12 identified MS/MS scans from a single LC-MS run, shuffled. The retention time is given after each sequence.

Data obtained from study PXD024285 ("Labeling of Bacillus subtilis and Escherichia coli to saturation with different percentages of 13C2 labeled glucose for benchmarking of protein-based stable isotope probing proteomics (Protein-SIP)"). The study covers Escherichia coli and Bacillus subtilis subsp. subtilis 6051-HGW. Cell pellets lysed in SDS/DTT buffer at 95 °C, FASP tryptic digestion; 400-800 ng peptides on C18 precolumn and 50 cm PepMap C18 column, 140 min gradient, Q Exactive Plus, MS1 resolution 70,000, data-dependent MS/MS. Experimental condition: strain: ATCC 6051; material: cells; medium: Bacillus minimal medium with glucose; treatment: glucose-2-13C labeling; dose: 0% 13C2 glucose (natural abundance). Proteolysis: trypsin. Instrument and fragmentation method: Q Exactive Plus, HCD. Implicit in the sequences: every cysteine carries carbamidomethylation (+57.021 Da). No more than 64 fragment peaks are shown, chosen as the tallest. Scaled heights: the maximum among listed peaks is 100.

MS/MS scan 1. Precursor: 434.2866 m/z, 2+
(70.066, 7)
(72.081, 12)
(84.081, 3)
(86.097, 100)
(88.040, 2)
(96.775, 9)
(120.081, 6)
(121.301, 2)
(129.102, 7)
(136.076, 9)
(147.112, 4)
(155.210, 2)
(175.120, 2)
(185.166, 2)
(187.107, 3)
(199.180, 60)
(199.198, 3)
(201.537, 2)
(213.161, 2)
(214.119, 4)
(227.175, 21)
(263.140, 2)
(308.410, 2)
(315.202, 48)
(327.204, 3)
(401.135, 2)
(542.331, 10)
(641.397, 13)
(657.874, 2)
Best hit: LLVNIPAK (high)
Explained peaks: 70.07 -> imm(P), 72.08 -> imm(V), 84.08 -> imm(K-NH3), 86.10 -> imm(L/I), 129.10 -> y1-H2O, 147.11 -> y1, 185.17 -> internal-LV-CO, 199.18 -> a2, 213.16 -> internal-LV, 214.12 -> internal-VN, 227.18 -> b2, 315.20 -> y3, 327.20 -> internal-LVN, 542.33 -> y5, 641.40 -> y6
RT (min): 67.3

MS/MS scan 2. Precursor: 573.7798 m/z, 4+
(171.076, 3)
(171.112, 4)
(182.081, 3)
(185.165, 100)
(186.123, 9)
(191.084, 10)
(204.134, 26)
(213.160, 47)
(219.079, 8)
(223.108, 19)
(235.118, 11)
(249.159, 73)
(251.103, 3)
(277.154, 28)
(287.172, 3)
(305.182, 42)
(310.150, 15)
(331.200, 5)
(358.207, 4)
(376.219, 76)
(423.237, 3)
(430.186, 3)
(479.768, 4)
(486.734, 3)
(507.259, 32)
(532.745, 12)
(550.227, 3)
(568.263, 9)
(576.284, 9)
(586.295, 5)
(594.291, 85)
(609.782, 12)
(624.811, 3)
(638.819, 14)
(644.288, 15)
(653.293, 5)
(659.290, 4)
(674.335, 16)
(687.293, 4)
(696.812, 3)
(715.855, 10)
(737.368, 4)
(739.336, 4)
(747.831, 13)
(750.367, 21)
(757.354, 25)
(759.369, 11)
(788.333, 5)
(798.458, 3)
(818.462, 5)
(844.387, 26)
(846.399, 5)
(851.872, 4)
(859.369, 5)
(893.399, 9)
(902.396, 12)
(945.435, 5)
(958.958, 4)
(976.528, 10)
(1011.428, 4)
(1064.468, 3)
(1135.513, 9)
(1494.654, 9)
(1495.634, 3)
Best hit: VLYITAHPHDEATSYSMATGK (high)
Explained peaks: 185.17 -> a2, 186.12 -> y2-H2O, 191.08 -> internal-SM-CO, 204.13 -> y2, 213.16 -> b2, 219.08 -> internal-SM, 223.11 -> internal-SY-CO, 235.12 -> internal-HP, 249.16 -> internal-LY-CO, 251.10 -> internal-SY, 277.15 -> internal-LY, 287.17 -> y3-H2O, 305.18 -> y3, 310.15 -> internal-TAH, 358.21 -> y4-H2O, 376.22 -> b3, 423.24 -> internal-ITAH, 507.26 -> y5, 550.23 -> internal-PHDEA, 576.28 -> y6-H2O, 594.29 -> y6, 638.82 -> b11(2+), 674.34 -> b12(2+), 715.86 -> b13-H2O(2+), 747.83 -> y14(2+), 757.35 -> y7, 759.37 -> b14-H2O(2+), 798.46 -> b7, 844.39 -> y8, 851.87 -> y16(2+), 893.40 -> y17-H2O(2+), 902.40 -> y17(2+), 945.44 -> y9, 1494.65 -> y14
RT (min): 59.8

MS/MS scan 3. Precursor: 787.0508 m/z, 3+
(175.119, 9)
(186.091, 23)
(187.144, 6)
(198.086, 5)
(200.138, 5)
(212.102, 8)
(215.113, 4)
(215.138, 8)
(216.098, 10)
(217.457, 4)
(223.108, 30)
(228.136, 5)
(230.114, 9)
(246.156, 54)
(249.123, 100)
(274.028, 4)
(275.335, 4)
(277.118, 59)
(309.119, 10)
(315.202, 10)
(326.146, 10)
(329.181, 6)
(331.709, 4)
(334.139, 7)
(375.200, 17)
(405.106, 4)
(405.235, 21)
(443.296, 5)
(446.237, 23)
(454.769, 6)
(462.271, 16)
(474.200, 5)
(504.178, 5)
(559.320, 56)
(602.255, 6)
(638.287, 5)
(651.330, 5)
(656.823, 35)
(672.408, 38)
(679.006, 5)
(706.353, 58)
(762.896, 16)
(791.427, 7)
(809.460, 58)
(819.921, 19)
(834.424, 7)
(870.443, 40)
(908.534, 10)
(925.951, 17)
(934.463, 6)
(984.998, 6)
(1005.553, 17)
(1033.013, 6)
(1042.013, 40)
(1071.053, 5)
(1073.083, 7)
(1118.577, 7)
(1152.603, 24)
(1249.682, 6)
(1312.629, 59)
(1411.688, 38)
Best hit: FEGGTQTNIVCDEVHILAEAR (high)
Explained peaks: 175.12 -> y1, 198.09 -> internal-TN-H2O, 200.14 -> internal-NI-CO, 212.10 -> internal-TQ-H2O, 216.10 -> internal-TN, 228.14 -> internal-NI, 230.11 -> internal-TQ, 246.16 -> y2, 249.12 -> a2, 277.12 -> b2, 329.18 -> internal-TNI, 334.14 -> b3, 375.20 -> y3, 405.11 -> internal-CDE, 405.24 -> y7(2+), 446.24 -> y4, 454.77 -> y8(2+), 474.20 -> b5-H2O, 504.18 -> internal-VCDE, 559.32 -> y5, 602.26 -> b6-H2O, 656.82 -> y11(2+), 672.41 -> y6, 706.35 -> y12(2+), 762.90 -> y13(2+), 809.46 -> y7, 819.92 -> y14(2+), 870.44 -> y15(2+), 908.53 -> y8, 925.95 -> y16-NH3(2+), 934.46 -> y16(2+), 985.00 -> y17(2+), 1033.01 -> y19-H2O(2+), 1042.01 -> y19(2+), 1152.60 -> y10, 1312.63 -> y11, 1411.69 -> y12
RT (min): 87.9

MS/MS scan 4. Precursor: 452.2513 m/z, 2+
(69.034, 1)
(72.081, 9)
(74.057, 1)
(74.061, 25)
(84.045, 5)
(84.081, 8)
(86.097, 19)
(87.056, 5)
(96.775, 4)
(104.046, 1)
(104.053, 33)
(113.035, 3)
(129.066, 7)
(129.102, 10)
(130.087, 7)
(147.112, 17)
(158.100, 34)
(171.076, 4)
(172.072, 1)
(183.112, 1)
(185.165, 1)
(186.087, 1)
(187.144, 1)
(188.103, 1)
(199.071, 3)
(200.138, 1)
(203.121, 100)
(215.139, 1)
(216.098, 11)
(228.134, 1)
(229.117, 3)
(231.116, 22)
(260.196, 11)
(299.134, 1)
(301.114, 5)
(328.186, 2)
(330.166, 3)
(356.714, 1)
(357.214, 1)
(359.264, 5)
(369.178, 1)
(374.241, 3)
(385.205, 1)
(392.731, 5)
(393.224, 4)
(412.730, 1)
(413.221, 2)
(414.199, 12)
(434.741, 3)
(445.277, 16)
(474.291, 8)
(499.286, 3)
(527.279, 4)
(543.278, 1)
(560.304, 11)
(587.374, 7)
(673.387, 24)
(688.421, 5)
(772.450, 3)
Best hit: MVLDANIK (high)
Explained peaks: 72.08 -> imm(V), 84.08 -> imm(K-NH3), 86.10 -> imm(L/I), 87.06 -> imm(N), 104.05 -> imm(M), 129.10 -> y1-H2O, 130.09 -> y1-NH3, 147.11 -> y1, 186.09 -> internal-AN, 200.14 -> internal-NI-CO, 203.12 -> a2, 228.13 -> internal-NI, 229.12 -> internal-LD, 231.12 -> b2, 260.20 -> y2, 301.11 -> internal-DAN, 328.19 -> internal-VLD, 357.21 -> y3-NH3, 374.24 -> y3, 414.20 -> internal-LDAN, 445.28 -> y4, 543.28 -> y5-NH3, 560.30 -> y5, 673.39 -> y6, 772.45 -> y7
Probably mixed in: TNTLDVLK (2+), giving 216.10 -> b2, 359.26 -> y3, 474.29 -> y4, 587.37 -> y5, 688.42 -> y6
RT (min): 59.8

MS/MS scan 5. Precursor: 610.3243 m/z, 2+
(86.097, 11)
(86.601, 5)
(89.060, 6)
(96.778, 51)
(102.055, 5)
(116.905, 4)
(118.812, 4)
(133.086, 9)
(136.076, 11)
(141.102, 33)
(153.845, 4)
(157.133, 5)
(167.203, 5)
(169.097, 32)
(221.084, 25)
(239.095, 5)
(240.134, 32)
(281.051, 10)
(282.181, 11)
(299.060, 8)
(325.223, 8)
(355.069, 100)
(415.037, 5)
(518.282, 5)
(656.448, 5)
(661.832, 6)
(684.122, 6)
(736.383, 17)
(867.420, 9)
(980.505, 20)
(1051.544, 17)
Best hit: APALMAFLEEK (high)
Explained peaks: 86.10 -> imm(L/I), 102.06 -> imm(E), 141.10 -> a2, 169.10 -> b2, 240.13 -> b3, 282.18 -> internal-PAL, 518.28 -> y4, 736.38 -> y6, 867.42 -> y7, 980.51 -> y8, 1051.54 -> y9
RT (min): 95.9

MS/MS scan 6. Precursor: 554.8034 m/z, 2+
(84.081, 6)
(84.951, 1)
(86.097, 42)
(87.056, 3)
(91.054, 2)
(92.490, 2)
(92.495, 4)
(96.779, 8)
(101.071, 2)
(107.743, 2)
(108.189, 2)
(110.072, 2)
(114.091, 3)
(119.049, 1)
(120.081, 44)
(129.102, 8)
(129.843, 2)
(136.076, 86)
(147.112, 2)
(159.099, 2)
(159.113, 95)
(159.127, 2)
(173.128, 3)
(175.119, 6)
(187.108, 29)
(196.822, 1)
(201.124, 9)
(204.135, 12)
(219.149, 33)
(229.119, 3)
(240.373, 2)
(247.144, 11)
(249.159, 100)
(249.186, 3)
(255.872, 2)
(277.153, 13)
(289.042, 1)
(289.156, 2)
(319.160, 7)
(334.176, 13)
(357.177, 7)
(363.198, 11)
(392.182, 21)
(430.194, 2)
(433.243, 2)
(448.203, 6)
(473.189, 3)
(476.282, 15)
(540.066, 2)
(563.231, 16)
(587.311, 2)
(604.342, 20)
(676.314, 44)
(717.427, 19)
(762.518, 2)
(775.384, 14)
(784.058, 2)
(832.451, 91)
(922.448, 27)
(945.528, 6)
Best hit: YIDLQLSTR (high)
Explained peaks: 86.10 -> imm(L/I), 101.07 -> imm(Q), 136.08 -> imm(Y), 173.13 -> internal-LS-CO, 175.12 -> y1, 201.12 -> internal-LS, 229.12 -> internal-ID, 249.16 -> a2, 277.15 -> b2, 357.18 -> internal-DLQ, 363.20 -> y3, 392.18 -> b3, 476.28 -> y4, 587.31 -> y5-NH3, 604.34 -> y5, 717.43 -> y6, 832.45 -> y7, 945.53 -> y8
RT (min): 70.7

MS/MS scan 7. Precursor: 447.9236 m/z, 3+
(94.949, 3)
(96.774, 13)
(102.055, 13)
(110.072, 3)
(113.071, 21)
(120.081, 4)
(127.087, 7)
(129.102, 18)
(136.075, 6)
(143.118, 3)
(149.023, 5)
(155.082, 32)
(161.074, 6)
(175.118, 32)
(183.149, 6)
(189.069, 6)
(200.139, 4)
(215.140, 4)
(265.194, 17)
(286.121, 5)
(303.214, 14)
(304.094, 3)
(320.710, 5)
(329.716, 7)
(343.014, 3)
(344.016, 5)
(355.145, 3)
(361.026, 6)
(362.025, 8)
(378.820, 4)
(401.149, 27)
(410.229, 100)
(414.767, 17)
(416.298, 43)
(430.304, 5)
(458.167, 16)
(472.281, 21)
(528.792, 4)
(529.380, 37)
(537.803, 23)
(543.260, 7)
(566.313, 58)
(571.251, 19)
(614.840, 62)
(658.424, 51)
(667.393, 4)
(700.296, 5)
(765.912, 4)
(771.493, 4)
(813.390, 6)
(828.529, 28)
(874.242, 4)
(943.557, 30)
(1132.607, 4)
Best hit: IPGMDGIEILKR (high)
Explained peaks: 102.06 -> imm(E), 127.09 -> internal-PG-CO, 155.08 -> internal-PG, 161.07 -> internal-GM-CO, 175.12 -> y1, 183.15 -> a2, 189.07 -> internal-GM, 200.14 -> y3-NH3(2+), 265.19 -> y4(2+), 286.12 -> internal-PGM, 303.21 -> y2, 304.09 -> internal-GMD, 320.71 -> y5-H2O(2+), 329.72 -> y5(2+), 401.15 -> internal-PGMD, 410.23 -> y11(3+), 414.77 -> y7(2+), 416.30 -> y3, 458.17 -> internal-PGMDG, 472.28 -> y8(2+), 528.79 -> y9-H2O(2+), 529.38 -> y4, 537.80 -> y9(2+), 543.26 -> a6, 566.31 -> y10(2+), 571.25 -> b6, 614.84 -> y11(2+), 658.42 -> y5, 828.53 -> y7, 943.56 -> y8
RT (min): 78.1

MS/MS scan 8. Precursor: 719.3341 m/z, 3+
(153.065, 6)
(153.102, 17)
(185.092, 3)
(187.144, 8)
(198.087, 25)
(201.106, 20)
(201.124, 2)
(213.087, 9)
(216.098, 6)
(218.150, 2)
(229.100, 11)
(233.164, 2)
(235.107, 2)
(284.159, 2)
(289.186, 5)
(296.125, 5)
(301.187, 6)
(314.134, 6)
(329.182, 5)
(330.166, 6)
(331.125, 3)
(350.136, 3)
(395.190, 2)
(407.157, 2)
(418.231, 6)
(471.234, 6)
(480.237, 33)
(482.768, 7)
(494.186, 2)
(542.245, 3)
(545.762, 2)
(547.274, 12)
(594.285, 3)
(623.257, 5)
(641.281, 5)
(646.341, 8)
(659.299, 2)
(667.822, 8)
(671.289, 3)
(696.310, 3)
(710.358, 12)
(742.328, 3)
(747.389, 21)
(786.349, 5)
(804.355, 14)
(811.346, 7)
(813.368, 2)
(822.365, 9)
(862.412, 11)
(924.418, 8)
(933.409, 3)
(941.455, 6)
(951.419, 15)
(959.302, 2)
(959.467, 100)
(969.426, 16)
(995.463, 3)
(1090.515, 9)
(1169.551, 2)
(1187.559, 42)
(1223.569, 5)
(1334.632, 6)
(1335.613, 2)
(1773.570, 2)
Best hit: GSALGSDAYFPMPDTVEEAAK (high)
Explained peaks: 185.09 -> internal-PD-CO, 198.09 -> b3-H2O, 201.11 -> y4-NH3(2+), 201.12 -> y2-NH3, 213.09 -> internal-PD, 216.10 -> b3, 218.15 -> y2, 229.10 -> internal-PM, 235.11 -> internal-AY, 289.19 -> y3, 296.13 -> internal-PDT-H2O, 301.19 -> a4, 314.13 -> internal-PDT, 329.18 -> b4, 330.17 -> internal-TVE, 331.13 -> internal-GSDA, 350.14 -> internal-DAY, 418.23 -> y4, 471.23 -> y9-H2O(2+), 480.24 -> y9(2+), 542.25 -> internal-PDTVE, 545.76 -> y10(2+), 547.27 -> y5, 594.29 -> y11(2+), 646.34 -> y6, 659.30 -> b8, 667.82 -> y12(2+), 671.29 -> internal-PDTVEE, 747.39 -> y7, 804.36 -> b9-H2O, 822.37 -> b9, 862.41 -> y8, 941.46 -> y9-H2O, 951.42 -> b10-H2O, 959.47 -> y9, 969.43 -> b10, 1090.52 -> y10, 1169.55 -> y11-H2O, 1187.56 -> y11, 1334.63 -> y12
RT (min): 92.5

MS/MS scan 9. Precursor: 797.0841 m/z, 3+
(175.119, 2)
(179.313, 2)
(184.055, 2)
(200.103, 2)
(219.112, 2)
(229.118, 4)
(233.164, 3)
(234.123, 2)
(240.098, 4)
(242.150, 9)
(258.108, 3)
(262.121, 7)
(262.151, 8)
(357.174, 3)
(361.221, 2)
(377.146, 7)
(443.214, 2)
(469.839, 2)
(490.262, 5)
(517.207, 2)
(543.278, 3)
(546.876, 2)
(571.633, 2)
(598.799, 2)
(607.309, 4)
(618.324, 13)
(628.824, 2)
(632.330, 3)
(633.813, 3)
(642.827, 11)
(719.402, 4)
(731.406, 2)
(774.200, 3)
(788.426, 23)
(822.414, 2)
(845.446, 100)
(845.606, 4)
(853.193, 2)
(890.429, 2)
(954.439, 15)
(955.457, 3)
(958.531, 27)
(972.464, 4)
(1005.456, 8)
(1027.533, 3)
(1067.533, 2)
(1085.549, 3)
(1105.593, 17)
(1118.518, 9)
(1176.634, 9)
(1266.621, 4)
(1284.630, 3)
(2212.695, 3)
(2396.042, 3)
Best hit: EQSGKIDVDLQAFLGGLQEVSR (high)
Explained peaks: 175.12 -> y1, 200.10 -> internal-QA, 219.11 -> internal-AF, 229.12 -> internal-ID, 240.10 -> b2-H2O, 242.15 -> internal-LQ, 258.11 -> b2, 262.15 -> y2, 357.17 -> internal-DLQ, 361.22 -> y3, 443.21 -> internal-IDVD, 490.26 -> y4, 543.28 -> b10(2+), 598.80 -> b11-NH3(2+), 607.31 -> b11(2+), 618.32 -> y5, 633.81 -> b12-H2O(2+), 642.83 -> b12(2+), 731.41 -> y6, 788.43 -> y7, 845.45 -> y8, 958.53 -> y9, 972.46 -> b9, 1067.53 -> b10-H2O, 1085.55 -> b10, 1105.59 -> y10, 1176.63 -> y11, 1266.62 -> b12-H2O, 1284.63 -> b12
RT (min): 108.6

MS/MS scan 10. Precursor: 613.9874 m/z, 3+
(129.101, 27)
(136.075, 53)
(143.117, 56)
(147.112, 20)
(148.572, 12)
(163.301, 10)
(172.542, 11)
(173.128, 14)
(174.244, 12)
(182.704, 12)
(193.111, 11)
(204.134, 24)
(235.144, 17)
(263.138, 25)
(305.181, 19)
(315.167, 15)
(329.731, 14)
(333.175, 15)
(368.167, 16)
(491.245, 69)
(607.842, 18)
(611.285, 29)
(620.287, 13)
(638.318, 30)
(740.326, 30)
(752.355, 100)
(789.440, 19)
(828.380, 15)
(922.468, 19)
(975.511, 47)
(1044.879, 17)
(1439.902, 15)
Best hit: VYVKGELEGINFGESAK (high)
Explained peaks: 129.10 -> y1-H2O, 136.08 -> imm(Y), 147.11 -> y1, 235.14 -> a2, 263.14 -> b2, 305.18 -> y3, 315.17 -> internal-KGE, 368.17 -> y7-NH3(2+), 491.25 -> y5, 638.32 -> y6, 752.36 -> y7, 922.47 -> y9, 975.51 -> b9
RT (min): 70.2

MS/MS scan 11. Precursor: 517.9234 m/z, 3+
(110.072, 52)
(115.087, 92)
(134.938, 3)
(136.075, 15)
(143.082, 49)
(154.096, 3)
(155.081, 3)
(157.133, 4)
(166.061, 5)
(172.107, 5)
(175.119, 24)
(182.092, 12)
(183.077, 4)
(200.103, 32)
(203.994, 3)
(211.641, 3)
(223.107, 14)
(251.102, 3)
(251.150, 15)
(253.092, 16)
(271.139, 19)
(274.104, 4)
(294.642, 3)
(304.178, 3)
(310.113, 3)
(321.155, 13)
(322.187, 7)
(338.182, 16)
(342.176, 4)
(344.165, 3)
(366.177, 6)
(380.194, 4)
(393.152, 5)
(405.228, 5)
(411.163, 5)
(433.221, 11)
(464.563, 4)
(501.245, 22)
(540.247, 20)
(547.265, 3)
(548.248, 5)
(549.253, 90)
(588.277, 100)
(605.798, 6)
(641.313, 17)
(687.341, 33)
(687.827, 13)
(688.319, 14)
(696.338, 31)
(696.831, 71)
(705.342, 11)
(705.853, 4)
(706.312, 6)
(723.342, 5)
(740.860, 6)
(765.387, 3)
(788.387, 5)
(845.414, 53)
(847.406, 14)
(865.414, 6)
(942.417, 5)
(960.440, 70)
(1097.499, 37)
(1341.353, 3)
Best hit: AAQAIHDGTVSYYR (high)
Explained peaks: 110.07 -> imm(H), 115.09 -> a2, 136.08 -> imm(Y), 143.08 -> b2, 172.11 -> internal-AQ-CO, 175.12 -> y1, 200.10 -> internal-AQ, 223.11 -> internal-SY-CO, 251.10 -> internal-SY, 251.15 -> internal-IH, 253.09 -> internal-HD, 271.14 -> b3, 274.10 -> internal-DGT, 294.64 -> y4(2+), 310.11 -> internal-HDG, 321.16 -> y2-NH3, 322.19 -> internal-AIH, 338.18 -> y2, 342.18 -> b4, 366.18 -> internal-IHD, 411.16 -> internal-HDGT, 501.25 -> y3, 540.25 -> y9-H2O(2+), 549.25 -> y9(2+), 588.28 -> y4, 605.80 -> y10(2+), 641.31 -> y11(2+), 687.34 -> y5, 696.34 -> y12-H2O(2+), 696.83 -> y12-NH3(2+), 705.34 -> y12(2+), 740.86 -> y13(2+), 788.39 -> y6, 845.41 -> y7, 847.41 -> b9-H2O, 865.41 -> b9, 960.44 -> y8, 1097.50 -> y9
RT (min): 46.3

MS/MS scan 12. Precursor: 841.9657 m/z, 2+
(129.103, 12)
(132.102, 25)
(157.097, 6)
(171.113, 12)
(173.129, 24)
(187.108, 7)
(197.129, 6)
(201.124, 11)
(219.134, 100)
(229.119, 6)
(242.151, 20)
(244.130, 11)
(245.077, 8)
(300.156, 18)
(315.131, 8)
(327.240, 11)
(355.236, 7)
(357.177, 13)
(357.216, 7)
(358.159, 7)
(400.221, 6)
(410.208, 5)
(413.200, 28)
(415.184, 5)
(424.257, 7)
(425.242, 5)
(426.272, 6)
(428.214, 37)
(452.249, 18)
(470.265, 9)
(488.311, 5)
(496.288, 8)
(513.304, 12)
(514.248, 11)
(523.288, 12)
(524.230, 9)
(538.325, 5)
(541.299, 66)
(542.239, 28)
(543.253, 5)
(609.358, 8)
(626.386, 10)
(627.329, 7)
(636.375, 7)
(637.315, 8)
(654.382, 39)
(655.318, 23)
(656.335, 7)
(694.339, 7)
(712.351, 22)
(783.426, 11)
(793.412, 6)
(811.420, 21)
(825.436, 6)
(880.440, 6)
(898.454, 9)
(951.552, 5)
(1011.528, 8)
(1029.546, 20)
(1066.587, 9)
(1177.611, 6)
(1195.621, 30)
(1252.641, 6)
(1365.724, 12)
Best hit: IGAIDALPSLDEIGVSL (high)
Explained peaks: 129.10 -> internal-GV-CO, 132.10 -> y1, 157.10 -> internal-GV, 171.11 -> b2, 187.11 -> internal-VS, 201.12 -> y2-H2O, 219.13 -> y2, 229.12 -> internal-ID, 242.15 -> b3, 244.13 -> internal-GVS, 245.08 -> internal-DE, 300.16 -> internal-AID, 327.24 -> a4, 355.24 -> b4, 357.18 -> internal-GAID, 357.22 -> y4-H2O, 358.16 -> internal-LDE, 415.18 -> internal-DEIG, 452.25 -> b5-H2O, 470.27 -> b5, 488.31 -> y5, 513.30 -> a6, 523.29 -> b6-H2O, 541.30 -> b6, 626.39 -> a7, 636.38 -> b7-H2O, 654.38 -> b7, 951.55 -> b10, 1011.53 -> y10-H2O, 1029.55 -> y10, 1066.59 -> b11, 1177.61 -> b12-H2O, 1195.62 -> b12, 1365.72 -> b14
RT (min): 122.6